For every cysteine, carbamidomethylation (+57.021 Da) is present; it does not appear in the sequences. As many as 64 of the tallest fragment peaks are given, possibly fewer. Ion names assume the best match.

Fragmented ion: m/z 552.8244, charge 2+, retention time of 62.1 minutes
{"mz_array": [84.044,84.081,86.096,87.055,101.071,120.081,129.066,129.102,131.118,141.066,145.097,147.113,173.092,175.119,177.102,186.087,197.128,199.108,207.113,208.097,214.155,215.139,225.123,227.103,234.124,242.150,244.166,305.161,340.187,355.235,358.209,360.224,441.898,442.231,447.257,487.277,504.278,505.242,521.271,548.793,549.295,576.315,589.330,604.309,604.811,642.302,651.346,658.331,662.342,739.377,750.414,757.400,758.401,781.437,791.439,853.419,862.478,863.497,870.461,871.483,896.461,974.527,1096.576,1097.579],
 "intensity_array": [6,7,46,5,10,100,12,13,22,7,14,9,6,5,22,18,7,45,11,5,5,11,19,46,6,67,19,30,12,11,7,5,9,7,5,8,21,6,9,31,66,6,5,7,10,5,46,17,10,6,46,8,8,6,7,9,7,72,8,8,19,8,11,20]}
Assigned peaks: 147.113 [y1]; 360.224 [y3]; 447.257 [y4]; 504.278 [y5]; 651.346 [y6]; 750.414 [y7]; 863.497 [y8]; 242.150 [b2]; 355.235 [b3]; 129.102 [y1-H2O]; 974.527 [y9-NH3]; 487.277 [y9-H2O 2+]; 225.123 [b2-NH3]; 214.155 [a2]; 84.044 [imm(Q-NH3)]; 84.081 [imm(K-NH3)]; 86.096 [imm(L/I)]; 87.055 [imm(N)]; 101.071 [imm(Q)]; 120.081 [imm(F)]
Candidate: LQIVFGSNVK
Est. probability: 99%
Modified residues: none
Calculated monoisotopic mass: 1103.6339 Da
Precursor mass error: +0.3 ppm
Matched intensity: 46%
Bonds covered: 7 of 9
Measured neutral mass: 1103.634 Da
Residues whose order the peaks leave open: L1-Q2, N8-V9
Likely also present: AGGFPEPELVHYNPK, 3+, precursor 552.28. Ions: 129.066 [b2]; 186.087 [b3]; 244.166 [y2]; 358.209 [y3]; 521.271 [y4]; 658.331 [y5]; 757.400 [y6]; 1096.576 [y9]

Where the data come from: Source species: Lathyrus oleraceus. Recorded for this sample: material: chloroplast membrane fraction; extract: sucrose gradient membrane fraction, in-gel tryptic digest. The proteins were cleaved with trypsin. Tandem mass spectra were obtained on Orbitrap Eclipse.